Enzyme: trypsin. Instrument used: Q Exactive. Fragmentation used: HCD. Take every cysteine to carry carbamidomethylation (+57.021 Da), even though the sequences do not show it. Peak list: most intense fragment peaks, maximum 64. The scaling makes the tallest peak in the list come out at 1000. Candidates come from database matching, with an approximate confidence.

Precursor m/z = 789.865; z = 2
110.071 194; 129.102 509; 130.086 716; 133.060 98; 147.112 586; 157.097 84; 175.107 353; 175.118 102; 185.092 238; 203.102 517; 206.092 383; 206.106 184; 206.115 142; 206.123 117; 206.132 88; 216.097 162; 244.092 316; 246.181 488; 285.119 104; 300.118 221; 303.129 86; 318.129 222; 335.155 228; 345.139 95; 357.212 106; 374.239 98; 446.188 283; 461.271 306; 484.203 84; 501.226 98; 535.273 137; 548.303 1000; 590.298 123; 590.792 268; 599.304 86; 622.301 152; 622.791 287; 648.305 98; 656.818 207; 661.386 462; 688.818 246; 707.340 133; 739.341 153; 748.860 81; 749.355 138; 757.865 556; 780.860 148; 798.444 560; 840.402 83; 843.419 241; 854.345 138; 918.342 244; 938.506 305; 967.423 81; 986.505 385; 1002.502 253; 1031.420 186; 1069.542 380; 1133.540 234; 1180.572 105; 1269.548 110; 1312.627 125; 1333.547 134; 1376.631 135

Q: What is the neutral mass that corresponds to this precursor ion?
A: Neutral mass: 1577.715 Da; formula: (m/z − 1.00728) × 2.

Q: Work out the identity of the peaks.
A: 110.071: immonium H, 129.102: y_1-H2O+, 130.086: y_1-NH3+, 147.112: y_1+, 175.107: a_2+, 185.092: b_2-H2O+, 203.102: b_2+, 216.097: internal SQ, 244.092: internal DQ, 246.181: y_2+, 285.119: internal SSQ-H2O, 300.118: b_3-H2O+, 303.129: internal SSQ, 318.129: b_3+, 345.139: internal TDQ, 357.212: y_3-NH3+, 374.239: y_3+, 446.188: b_4+, 461.271: y_4+, 548.303: y_5+, 622.301: y_11-H2O++, 622.791: y_11-NH3++, 656.818: y_12-CH4SO++, 661.386: y_6+, 688.818: y_12++, 707.340: y_13-CH4SO++, 739.341: y_13++, 757.865: prec-CH4SO++, 780.860: prec-H2O++, 798.444: y_7+, 854.345: b_8-CH4SO+, 918.342: b_8+, 967.423: b_9-CH4SO+, 986.505: y_9+, 1031.420: b_9+, 1069.542: y_10-CH4SO+, 1133.540: y_10+, 1269.548: b_12-CH4SO+, 1312.627: y_12-CH4SO+, 1333.547: b_12+, 1376.631: y_12+

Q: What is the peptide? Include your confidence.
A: TTDQM[+15.9949]GMHISSQVK
Probability: 90%
Alternative assignments: TTDQMGM[+15.9949]HISSQVK (confidence 5%)
Positional isomers that this scan does not fully resolve.

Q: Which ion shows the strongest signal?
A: It is y_5+ at m/z 548.303: the last 5 residues (SSQVK), charge 1+.

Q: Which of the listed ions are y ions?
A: y1, y2, y3, y4, y5, y6, y7, y9, y10, y12 and y13.

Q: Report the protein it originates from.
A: Titin (Ttn, A2ASS6), residues 780 to 793.

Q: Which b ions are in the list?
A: b2, b3, b4, b8, b9 and b12.